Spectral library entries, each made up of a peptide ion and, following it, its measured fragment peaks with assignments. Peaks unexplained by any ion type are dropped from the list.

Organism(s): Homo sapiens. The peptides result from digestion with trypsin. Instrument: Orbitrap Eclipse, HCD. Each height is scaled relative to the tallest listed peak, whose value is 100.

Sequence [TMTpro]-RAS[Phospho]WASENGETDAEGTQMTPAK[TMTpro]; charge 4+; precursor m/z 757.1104
619.41 = 100 "y3"
451.32 = 43 "y1"
796.38 = 36 "b12-H3PO4(2+) iso1"
522.36 = 31 "y2"
310.21 = 27 "y3(2+)"
795.88 = 22 "b12-H3PO4(2+)"
737.33 = 18 "b10(2+) iso1"
720.46 = 16 "y4"
736.83 = 15 "b10(2+)"
688.34 = 13 "b10-H3PO4(2+) iso1"
844.86 = 12 "b12(2+)"
831.89 = 11 "b13-H3PO4(2+) iso1"
672.81 = 11 "b9(2+) iso1"
880.88 = 10 "b13(2+) iso1"
896.42 = 9 "b14-H3PO4(2+) iso1"
687.84 = 9 "b10-H3PO4(2+)"
394.23 = 9 "b4-H3PO4(2+)"
836.36 = 9 "b12-NH3(2+)"
644.30 = 9 "b8(2+) iso1"
672.31 = 8 "b9(2+)"
831.39 = 7 "b13-H3PO4(2+)"
643.80 = 7 "b8(2+)"
880.38 = 6 "b13(2+)"
301.19 = 6 "b3-H3PO4(2+)"
601.37 = 6 "b3-H3PO4"
478.74 = 6 "b5(2+)"
217.08 = 6 "int. SE"
305.21 = 5 "intact tag"
159.08 = 5 "int. AS"
895.91 = 5 "b14-H3PO4(2+)"
623.82 = 5 "b9-H3PO4(2+) iso1"
230.11 = 5 "int. TQ"
270.11 = 5 "int. ASE-H2O"
851.50 = 5 "y5"
594.81 = 5 "b8-H3PO4(2+)"
187.07 = 5 "int. GE"
201.09 = 5 "int. AE"
169.06 = 4 "int. GE-H2O"
586.77 = 4 "b7(2+)"
513.25 = 4 "b6-H2O(2+)"
288.12 = 4 "int. ASE"
360.73 = 4 "y4(2+)"
623.32 = 4 "b9-H3PO4(2+)"
233.09 = 4 "int. MT"
429.75 = 4 "b5-H3PO4(2+)"
Assignment confidence: 0.99

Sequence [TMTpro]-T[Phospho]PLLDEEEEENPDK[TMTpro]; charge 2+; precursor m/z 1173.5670
663.40 = 100 "y3"
451.32 = 73 "y1"
777.44 = 31 "y4"
305.21 = 31 "intact tag"
1124.58 = 22 "precursor-H3PO4(2+)"
826.50 = 15 "b5-H3PO4"
906.48 = 14 "y5"
598.39 = 11 "b3-H3PO4"
711.47 = 9 "b4-H3PO4"
439.25 = 9 "int. PLLD"
566.35 = 9 "y2"
1164.57 = 8 "y7"
1035.52 = 8 "y6"
1422.65 = 8 "y9"
1585.75 = 8 "b11-H3PO4"
696.36 = 7 "b3"
1213.62 = 7 "b8-H3PO4"
211.14 = 7 "int. PL"
668.37 = 6 "a3"
760.41 = 6 "y4-NH3"
1342.67 = 6 "b9-H3PO4"
183.15 = 6 "int. PL-CO"
259.09 = 5 "int. EE"
1471.71 = 5 "b10-H3PO4"
1537.68 = 5 "y10"
1084.58 = 5 "b7-H3PO4"
1293.61 = 5 "y8"
888.47 = 5 "y5-H2O"
486.23 = 5 "b1"
697.34 = 5 "int. PLLDEE"
1404.64 = 4 "y9-H2O"
1860.90 = 4 "y13"
955.54 = 4 "b6-H3PO4"
388.13 = 4 "int. EEE"
Assignment confidence: 0.99

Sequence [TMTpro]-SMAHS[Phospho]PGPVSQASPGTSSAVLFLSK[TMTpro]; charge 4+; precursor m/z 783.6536
802.36 = 100 "b13-H2O(2+)"
538.35 = 77 "y2"
451.32 = 61 "y1"
651.43 = 34 "y3"
811.37 = 33 "b13(2+)"
624.79 = 31 "b9(2+)"
767.85 = 29 "b12(2+)"
800.40 = 28 "b5-H3PO4"
798.50 = 24 "y4"
762.38 = 23 "b13-H3PO4(2+)"
732.34 = 18 "b11(2+)"
723.33 = 17 "b11-H2O(2+)"
120.08 = 16 "immonium F"
526.73 = 14 "b7(2+)"
256.13 = 14 "int. ASP"
718.87 = 13 "b12-H3PO4(2+)"
659.30 = 11 "b10-H2O(2+)"
305.21 = 11 "intact tag"
911.59 = 10 "y5"
731.38 = 10 "b4"
594.32 = 9 "b3"
233.16 = 9 "int. LF-CO"
1016.96 = 9 "b18-H2O(2+)"
683.35 = 9 "b11-H3PO4(2+)"
575.80 = 8 "b9-H3PO4(2+)"
400.70 = 8 "b5-H3PO4(2+)"
449.69 = 8 "b5(2+)"
238.12 = 7 "int. ASP-H2O"
888.41 = 7 "b15(2+)"
929.93 = 7 "b16-H2O(2+)"
155.08 = 6 "int. PG"
1061.48 = 6 "b19(2+)"
261.16 = 5 "int. LF"
Assignment confidence: 0.99

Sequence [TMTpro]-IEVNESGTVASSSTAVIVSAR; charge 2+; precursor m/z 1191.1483
547.34 = 100 "b2"
418.30 = 82 "b1"
305.21 = 76 "intact tag"
390.30 = 48 "a1"
646.41 = 43 "b3"
175.12 = 31 "y1"
1149.62 = 28 "y12 iso1"
760.45 = 26 "b4"
1148.62 = 26 "y12"
1406.76 = 24 "y15 iso1"
1078.59 = 22 "y11 iso1"
1492.80 = 21 "y16"
1405.77 = 21 "y15"
545.34 = 18 "y5"
1077.58 = 17 "y11"
889.49 = 16 "b5"
1134.60 = 14 "b8"
976.53 = 14 "b6"
432.25 = 14 "y4"
618.42 = 13 "a3"
Assignment confidence: 0.99

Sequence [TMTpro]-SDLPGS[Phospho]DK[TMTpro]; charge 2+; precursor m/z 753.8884
507.27 = 100 "b2"
451.32 = 83 "y1"
789.44 = 68 "y5-H3PO4"
704.90 = 63 "precursor-H3PO4(2+)"
620.36 = 51 "b3"
305.21 = 28 "intact tag"
902.52 = 21 "y6-H3PO4"
958.48 = 15 "b7-H3PO4"
635.37 = 13 "y3-H3PO4"
592.36 = 12 "a3"
392.25 = 12 "b1"
692.39 = 10 "y4-H3PO4"
566.35 = 9 "y2"
489.26 = 5 "b2-H2O"
843.45 = 5 "b6-H3PO4"
717.41 = 4 "b4"
774.43 = 4 "b5"
Assignment confidence: 0.99